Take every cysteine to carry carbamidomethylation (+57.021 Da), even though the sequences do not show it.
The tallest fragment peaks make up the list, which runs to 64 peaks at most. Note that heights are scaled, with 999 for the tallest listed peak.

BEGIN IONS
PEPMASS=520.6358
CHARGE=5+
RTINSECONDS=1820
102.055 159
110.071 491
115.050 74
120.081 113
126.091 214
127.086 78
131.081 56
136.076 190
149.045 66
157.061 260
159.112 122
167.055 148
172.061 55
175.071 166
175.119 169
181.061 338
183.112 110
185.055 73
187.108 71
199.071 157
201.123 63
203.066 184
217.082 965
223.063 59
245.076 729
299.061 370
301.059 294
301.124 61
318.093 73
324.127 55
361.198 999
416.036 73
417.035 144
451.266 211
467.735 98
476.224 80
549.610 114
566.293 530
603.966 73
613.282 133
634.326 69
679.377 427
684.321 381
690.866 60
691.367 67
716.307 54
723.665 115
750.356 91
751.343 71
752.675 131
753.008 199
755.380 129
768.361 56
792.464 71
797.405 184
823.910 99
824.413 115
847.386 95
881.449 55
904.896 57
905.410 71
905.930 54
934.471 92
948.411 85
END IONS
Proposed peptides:
#1 DEVSDDEYHELYK[Acetyl]HIAHDWR - 0.99
Precursor mass error: +0.6 ppm; Matched intensity: 60%; Cleavages seen: 15 of 19; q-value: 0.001; Precursor neutral mass: 2598.143 Da; Residues whose order the peaks leave open: D1-E2, D5-E7, Y12-K13
Fragment matches:
E immonium: 102.055
H immonium: 110.071
K(ac)-NH3 immonium: 126.091
Y immonium: 136.076
internal VS-CO: 159.112
internal SD-CO: 175.071
y1+: 175.119
internal SD-H2O: 185.055
internal VS: 187.108
internal SD: 203.066
a2+: 217.082
b2+: 245.076
internal SDD: 318.093
internal AHD: 324.127
y2+: 361.198
y7++: 467.735
y3+: 476.224
y12+++: 549.610
y13+++: 603.966
y4+: 613.282
y9++: 634.326
y5+: 684.321
y10++: 690.866
y10++ M+1: 691.367
y16+++: 723.665
y17+++: 752.675
y17+++ M+1: 753.008
y11++: 755.380
y6+: 797.405
y12++: 823.910
y12++ M+1: 824.413
y7+: 934.471

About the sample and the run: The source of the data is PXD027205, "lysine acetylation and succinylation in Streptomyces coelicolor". This sample is of Streptomyces coelicolor origin. Sample conditions: strain: M145; material: mycelium cells; medium: TSB with 50 mM glucose; time: log phase, 2 days. The digestion used trypsin. Data were collected with HCD fragmentation on Q Exactive HF-X.